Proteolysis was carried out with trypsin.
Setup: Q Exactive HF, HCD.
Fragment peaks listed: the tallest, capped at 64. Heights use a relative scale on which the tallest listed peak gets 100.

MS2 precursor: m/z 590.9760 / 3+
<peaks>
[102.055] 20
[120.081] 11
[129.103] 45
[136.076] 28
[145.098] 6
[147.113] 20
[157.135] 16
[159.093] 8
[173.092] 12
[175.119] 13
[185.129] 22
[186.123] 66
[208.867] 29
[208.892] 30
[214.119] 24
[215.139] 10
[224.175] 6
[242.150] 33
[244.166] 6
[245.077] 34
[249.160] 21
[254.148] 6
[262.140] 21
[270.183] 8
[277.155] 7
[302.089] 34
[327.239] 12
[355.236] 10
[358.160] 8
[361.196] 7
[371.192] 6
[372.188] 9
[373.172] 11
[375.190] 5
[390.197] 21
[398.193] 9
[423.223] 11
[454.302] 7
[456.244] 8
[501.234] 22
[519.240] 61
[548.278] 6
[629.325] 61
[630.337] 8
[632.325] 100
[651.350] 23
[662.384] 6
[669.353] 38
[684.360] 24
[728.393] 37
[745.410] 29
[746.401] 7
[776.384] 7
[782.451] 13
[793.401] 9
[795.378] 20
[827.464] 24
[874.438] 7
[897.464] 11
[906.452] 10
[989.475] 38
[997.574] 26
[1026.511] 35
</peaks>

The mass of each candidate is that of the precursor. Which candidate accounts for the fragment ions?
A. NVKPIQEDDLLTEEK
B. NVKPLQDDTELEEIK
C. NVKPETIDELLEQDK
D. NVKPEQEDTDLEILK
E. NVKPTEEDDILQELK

C.

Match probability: 99%
Marked peaks: imm(E) at 102.055 | y1-H2O at 129.103 | y1 at 147.113 | a2 at 186.123 | b2 at 214.119 | internal TI at 215.139 | internal DE at 245.077 | y2 at 262.140 | internal IDE at 358.160 | internal LEQ at 371.192 | y3-H2O at 372.188 | y3-NH3 at 373.172 | y3 at 390.197 | internal KPET at 456.244 | y4-H2O at 501.234 | y4 at 519.240 | y5 at 632.325 | b6-H2O at 651.350 | b6 at 669.353 | y6 at 745.410 | b8 at 897.464 | y8 at 989.475 | b9 at 1026.511